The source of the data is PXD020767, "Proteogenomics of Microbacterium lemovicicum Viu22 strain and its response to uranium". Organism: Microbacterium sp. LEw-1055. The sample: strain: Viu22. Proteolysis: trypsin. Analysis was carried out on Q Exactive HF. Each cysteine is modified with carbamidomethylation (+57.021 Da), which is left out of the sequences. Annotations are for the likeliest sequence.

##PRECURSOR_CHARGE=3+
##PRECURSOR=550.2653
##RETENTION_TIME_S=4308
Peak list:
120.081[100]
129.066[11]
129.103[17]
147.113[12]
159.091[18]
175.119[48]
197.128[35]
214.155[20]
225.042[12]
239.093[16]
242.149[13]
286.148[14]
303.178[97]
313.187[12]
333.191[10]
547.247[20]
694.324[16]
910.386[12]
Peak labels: y1+ = 175.119; y2+ = 303.178; y4+ = 547.247; y5+ = 694.324; y7+ = 910.386; b2+ = 242.149; b3+ = 313.187; y2-NH3+ = 286.148; a2+ = 214.155; imm(F) = 120.081
Assignment: QLAPSELDTFEDQR - very high
Modifications: none; Elemental formula: C70H109N19O27; Precursor mass error: +0.0 ppm; Matched intensity: 73%; Precursor neutral mass: 1647.774 Da